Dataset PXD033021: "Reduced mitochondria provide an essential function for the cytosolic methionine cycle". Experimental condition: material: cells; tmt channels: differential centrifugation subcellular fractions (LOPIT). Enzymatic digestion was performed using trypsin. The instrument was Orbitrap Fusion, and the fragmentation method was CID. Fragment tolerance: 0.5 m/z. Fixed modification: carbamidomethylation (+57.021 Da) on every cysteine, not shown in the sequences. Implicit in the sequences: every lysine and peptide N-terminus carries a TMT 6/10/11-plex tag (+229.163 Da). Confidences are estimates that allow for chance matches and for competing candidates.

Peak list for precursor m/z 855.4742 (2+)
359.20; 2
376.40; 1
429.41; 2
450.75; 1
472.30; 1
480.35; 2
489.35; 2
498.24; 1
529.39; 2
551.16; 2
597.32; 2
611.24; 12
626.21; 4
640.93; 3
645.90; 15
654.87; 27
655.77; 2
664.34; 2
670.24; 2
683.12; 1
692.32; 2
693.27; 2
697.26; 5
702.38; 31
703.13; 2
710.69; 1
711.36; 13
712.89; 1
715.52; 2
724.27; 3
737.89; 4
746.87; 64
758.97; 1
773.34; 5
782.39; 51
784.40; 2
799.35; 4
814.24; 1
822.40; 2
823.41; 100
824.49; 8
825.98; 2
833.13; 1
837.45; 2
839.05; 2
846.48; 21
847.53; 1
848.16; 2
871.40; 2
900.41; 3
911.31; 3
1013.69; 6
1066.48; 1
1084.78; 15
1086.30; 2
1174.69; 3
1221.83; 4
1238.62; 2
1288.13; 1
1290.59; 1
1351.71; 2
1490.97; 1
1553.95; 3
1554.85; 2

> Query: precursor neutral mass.
Applying (m/z − 1.00728) × 2 yields 1708.934 Da.

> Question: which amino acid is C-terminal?
Q, glutamine.

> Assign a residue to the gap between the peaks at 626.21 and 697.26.
The spacing comes out at 71.05. That corresponds to alanine (A), residue mass 71.04.

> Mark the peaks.
626.21 y6
697.26 y7
911.31 y9
799.35 b5
900.41 b6
1013.69 b7
1084.78 b8
1221.83 b9
611.24 b9++
654.87 b10++
711.36 b11++
746.87 b12++
645.90 b10-H2O++
702.38 b11-H2O++
529.39 a3
782.39 b5-NH3 or b13++
846.48 parent-H2O++

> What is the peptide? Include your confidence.
AQQIETLAHSIAAQ - confident, 99%